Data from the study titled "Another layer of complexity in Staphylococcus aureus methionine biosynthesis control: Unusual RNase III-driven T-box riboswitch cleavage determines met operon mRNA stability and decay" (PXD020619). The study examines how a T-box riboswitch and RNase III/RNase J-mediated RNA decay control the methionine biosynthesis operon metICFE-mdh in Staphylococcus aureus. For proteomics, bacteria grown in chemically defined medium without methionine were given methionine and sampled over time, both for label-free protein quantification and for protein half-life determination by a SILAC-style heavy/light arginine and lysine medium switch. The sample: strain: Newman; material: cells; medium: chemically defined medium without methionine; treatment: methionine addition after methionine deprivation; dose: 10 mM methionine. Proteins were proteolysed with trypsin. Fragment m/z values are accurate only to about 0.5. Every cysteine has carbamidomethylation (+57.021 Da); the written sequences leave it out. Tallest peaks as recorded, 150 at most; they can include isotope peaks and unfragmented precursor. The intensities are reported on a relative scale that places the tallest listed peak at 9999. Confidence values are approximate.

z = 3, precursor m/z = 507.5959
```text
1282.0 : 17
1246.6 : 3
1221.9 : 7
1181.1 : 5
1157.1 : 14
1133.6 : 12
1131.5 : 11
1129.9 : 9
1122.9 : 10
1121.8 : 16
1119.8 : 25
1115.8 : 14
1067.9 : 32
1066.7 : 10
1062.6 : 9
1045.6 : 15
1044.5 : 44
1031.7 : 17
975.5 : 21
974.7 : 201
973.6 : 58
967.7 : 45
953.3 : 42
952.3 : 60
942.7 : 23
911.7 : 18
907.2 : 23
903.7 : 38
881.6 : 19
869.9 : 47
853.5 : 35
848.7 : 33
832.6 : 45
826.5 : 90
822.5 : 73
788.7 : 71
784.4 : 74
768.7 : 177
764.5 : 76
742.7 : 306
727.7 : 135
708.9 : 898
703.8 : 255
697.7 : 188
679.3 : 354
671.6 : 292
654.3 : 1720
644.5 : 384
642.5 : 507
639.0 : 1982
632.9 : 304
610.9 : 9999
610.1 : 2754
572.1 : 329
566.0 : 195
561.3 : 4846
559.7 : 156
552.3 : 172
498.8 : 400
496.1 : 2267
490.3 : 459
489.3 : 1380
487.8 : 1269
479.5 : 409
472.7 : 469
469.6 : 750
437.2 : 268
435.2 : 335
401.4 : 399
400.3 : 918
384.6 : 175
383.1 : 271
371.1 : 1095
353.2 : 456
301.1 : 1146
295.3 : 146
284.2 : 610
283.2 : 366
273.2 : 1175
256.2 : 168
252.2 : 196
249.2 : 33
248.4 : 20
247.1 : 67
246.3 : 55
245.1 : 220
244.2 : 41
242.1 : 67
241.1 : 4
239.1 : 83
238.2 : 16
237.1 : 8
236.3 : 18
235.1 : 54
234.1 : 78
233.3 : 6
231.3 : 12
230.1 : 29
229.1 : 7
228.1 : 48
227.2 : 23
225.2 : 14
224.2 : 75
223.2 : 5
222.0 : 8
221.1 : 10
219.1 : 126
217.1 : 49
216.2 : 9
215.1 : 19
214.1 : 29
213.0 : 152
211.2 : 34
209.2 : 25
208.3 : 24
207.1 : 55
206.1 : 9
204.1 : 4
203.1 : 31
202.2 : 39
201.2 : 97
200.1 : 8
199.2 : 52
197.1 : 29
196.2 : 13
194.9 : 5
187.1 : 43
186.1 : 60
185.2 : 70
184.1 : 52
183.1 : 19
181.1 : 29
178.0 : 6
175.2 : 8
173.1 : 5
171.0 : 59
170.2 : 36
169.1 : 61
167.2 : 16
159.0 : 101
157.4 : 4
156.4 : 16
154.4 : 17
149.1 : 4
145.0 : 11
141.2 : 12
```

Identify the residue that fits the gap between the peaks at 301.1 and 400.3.
gap=99.2; residue=valine (V); residue mass=99.1

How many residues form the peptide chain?
Residue count: 12.

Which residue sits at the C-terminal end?
Lysine, i.e. K.

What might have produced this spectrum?
NWVFPIQTHENK(+8.01)
Confidence: 99%

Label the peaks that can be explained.
y8 (974.7), y8^2 (487.8), y9^2 (561.3), y10^2 (610.9), y11^2 (703.8), y11^3 (469.6), b2 (301.1), b3 (400.3), b5 (644.5), b2-H2O (283.2), b2-NH3 (284.2), a2 (273.2), y8 iso1 (975.5)

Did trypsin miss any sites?
No, none.

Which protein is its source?
Purine nucleoside phosphorylase YlmD (ylmD, Q9ZHA4), residues 71 to 82; it is shared, with other genes numbering 9.

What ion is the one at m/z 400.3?
m/z 400.3 is assigned as b3, that is, the first 3 residues (NWV), charge 1+.